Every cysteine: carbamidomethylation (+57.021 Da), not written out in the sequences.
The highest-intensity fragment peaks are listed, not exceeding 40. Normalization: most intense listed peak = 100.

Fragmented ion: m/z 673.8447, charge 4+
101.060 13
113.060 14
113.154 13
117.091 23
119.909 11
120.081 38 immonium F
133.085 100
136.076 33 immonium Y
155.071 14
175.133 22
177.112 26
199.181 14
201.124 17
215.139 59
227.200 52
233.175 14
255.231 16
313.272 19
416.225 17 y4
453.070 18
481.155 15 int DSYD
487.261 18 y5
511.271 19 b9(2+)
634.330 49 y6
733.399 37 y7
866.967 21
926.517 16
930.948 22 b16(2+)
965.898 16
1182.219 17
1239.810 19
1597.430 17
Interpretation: HADKEDLVILFVDSYDVVFASGPR
Confidence: 90%
Mods: none; Elemental formula: C123H186N30O38; Monoisotopic mass: 2691.3544 Da; Precursor error: -1.8 ppm; Explained intensity: 31%; Bond coverage: 6 of 23; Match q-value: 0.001; Precursor neutral mass: 2691.350 Da

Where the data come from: Cleavage enzyme: trypsin. Acquired on Q Exactive.